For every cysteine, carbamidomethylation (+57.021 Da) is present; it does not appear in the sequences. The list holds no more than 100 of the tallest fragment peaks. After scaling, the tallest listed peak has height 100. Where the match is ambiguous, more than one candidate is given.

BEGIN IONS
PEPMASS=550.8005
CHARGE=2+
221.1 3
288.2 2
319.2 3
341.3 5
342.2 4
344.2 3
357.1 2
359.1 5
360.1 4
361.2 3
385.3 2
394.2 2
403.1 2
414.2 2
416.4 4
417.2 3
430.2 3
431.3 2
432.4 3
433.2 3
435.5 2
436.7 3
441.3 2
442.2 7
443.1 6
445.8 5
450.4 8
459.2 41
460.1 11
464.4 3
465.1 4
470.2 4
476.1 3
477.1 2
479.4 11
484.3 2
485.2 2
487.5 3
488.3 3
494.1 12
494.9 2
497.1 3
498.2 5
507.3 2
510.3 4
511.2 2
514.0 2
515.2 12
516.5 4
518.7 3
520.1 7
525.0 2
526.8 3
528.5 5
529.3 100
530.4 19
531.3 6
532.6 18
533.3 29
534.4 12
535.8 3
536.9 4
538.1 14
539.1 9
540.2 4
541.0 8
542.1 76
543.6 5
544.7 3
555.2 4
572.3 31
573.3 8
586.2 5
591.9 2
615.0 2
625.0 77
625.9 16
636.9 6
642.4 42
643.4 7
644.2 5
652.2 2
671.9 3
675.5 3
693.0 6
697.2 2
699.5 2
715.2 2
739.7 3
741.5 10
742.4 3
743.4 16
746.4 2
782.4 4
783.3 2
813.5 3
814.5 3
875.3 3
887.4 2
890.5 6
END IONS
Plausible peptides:
- [Acetyl]-TSEVLPIGSR, 0.99
Cleavages seen: 5 of 9
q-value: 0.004
Protein: Thioredoxin domain-containing protein (KP509_36G009200, A0A8T2QAN1)
Taxon: Ceratopteris richardii
Stretches of unproven order: S2-E3, P6-I7, G8-R10
Annotation: y3 +GSR 319.2 | y5 +PI 529.3 | y6 +L 642.4 | y7 +V 741.5 | y9^2 +SE 479.4 | b4 459.2 | b5 +L 572.3 | b7 +PI 782.4 | y4-H2O 414.2 | precursor-H2O^2 542.1 | b4 M+1 460.1 | y5 M+1 530.4 | b5 M+1 573.3 | y6 M+1 643.4 | y7 M+1 742.4 | b7 M+1 783.3

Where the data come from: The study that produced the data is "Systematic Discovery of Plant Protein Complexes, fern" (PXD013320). Derived from Ceratopteris richardii. Experimental condition: run type: fraction series; material: frond extract; extract: native extract, size exclusion chromatography. Peptides were produced with trypsin as the protease. Instrument | Orbitrap Fusion. Fragment tolerance: 0.5 m/z.